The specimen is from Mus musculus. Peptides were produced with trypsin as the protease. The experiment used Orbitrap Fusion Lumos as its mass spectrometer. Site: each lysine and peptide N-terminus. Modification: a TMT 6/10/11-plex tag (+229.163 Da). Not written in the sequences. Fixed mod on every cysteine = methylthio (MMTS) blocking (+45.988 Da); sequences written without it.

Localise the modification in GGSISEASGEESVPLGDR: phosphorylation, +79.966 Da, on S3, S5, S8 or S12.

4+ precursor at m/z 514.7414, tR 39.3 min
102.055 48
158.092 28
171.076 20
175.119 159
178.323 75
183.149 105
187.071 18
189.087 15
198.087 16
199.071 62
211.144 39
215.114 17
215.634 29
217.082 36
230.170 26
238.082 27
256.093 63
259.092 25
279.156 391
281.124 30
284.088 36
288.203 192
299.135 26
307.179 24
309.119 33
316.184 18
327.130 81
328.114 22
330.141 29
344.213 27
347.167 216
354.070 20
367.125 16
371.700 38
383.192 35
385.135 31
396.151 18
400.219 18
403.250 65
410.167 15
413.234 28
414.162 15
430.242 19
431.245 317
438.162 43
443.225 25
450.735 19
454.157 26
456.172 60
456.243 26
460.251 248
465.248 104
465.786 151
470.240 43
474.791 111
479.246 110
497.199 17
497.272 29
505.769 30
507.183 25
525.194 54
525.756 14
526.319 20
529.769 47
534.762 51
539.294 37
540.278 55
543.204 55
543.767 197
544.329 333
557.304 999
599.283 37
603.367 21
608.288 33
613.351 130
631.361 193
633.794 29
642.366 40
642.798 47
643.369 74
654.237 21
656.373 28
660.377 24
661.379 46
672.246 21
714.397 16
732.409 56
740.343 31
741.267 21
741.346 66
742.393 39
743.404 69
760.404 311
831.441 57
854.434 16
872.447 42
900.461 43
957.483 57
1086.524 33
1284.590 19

Site: S8. Peptide: GGSISEAS(ph)GEESVPLGDR. The assignment to S8 agrees with b(5) at 631.361, b(6) at 760.404 and b(7) at 831.441, while the assignment to S5 does not. S8 accounts for y(7) at 743.404 and y(8) at 872.447, which S12 cannot do. Fits S8, not S3: b(3) at 431.245, b(4) at 544.329 and b(6) at 760.404.

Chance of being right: 0.99
Assignments: {"102.055": "imm E", "158.092": "y(1)-NH3", "175.119": "y(1)", "183.149": "int PL-CO", "187.071": "int GE", "189.087": "int SE-CO", "199.071": "int SE-H2O", "211.144": "int PL", "217.082": "int SE", "230.170": "tag ion", "259.092": "int EE", "279.156": "y(5)++", "330.141": "y(3)-NH3", "344.213": "b(2)", "347.167": "y(3)", "354.070": "int S(ph)GE", "383.192": "int PLGD", "403.250": "a(3)", "413.234": "b(3)-H2O", "431.245": "b(3)", "443.225": "y(4)-NH3", "460.251": "y(4)", "526.319": "b(4)-H2O", "539.294": "y(5)-H2O", "540.278": "y(5)-NH3", "544.329": "b(4)", "557.304": "y(5)", "603.367": "a(5)", "613.351": "b(5)-H2O", "631.361": "b(5)", "656.373": "y(6)", "732.409": "a(6)", "742.393": "b(6)-H2O", "743.404": "y(7)", "760.404": "b(6)", "831.441": "b(7)", "854.434": "y(8)-H2O", "872.447": "y(8)", "900.461": "b(8)-H3PO4", "957.483": "b(9)-H3PO4", "1086.524": "b(10)-H3PO4"}